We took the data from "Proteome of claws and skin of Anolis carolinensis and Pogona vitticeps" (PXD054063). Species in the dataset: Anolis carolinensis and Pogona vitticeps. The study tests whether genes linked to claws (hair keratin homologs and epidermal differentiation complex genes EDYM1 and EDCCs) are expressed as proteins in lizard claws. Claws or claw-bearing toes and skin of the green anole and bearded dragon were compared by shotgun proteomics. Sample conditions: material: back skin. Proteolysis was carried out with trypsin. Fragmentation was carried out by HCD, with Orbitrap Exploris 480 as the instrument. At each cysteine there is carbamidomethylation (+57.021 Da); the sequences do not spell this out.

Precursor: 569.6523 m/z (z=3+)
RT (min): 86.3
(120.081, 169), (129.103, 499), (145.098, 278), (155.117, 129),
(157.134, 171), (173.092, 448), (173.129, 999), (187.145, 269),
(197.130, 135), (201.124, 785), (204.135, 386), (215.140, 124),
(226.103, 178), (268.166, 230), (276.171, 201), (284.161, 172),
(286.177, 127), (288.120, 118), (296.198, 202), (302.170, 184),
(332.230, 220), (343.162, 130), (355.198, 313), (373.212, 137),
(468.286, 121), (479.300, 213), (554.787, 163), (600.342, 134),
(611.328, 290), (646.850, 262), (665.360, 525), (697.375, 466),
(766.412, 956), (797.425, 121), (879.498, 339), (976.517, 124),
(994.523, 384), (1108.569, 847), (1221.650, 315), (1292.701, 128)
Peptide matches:
#1 LSITALNS[+27.9949]LTGEFKGK: fairly confident
Intensity explained: 92% | Backbone bonds with an ion: 13 of 15 | From protein: Creatine kinase M-type (CKM, A0A6J0T6F6) | Position in protein: 157-172 | Taxon: Pogona vitticeps | Measured neutral mass: 1705.935 Da
Peaks accounted for: 120.081 -> F immonium, 129.103 -> y1-H2O, 145.098 -> int(TA-CO), 173.092 -> int(TA), 173.129 -> a2, 187.145 -> int(IT-CO), 197.130 -> int(IT-H2O), 201.124 -> b2, 204.135 -> y2, 215.140 -> int(IT), 268.166 -> int(ITA-H2O), 276.171 -> int(FK), 284.161 -> int(SIT-H2O), 286.177 -> int(ITA), 288.120 -> int(TGE), 296.198 -> b3-H2O, 302.170 -> int(SIT), 332.230 -> y3, 343.162 -> int(LNS[+27.9949]), 373.212 -> int(SITA), 468.286 -> b5-H2O, 479.300 -> y4, 554.787 -> y10++, 611.328 -> y11++, 646.850 -> y12++, 665.360 -> y6, 697.375 -> y13++, 766.412 -> y7, 797.425 -> y15++, 879.498 -> y8, 976.517 -> y9-H2O, 994.523 -> y9, 1108.569 -> y10, 1221.650 -> y11, 1292.701 -> y12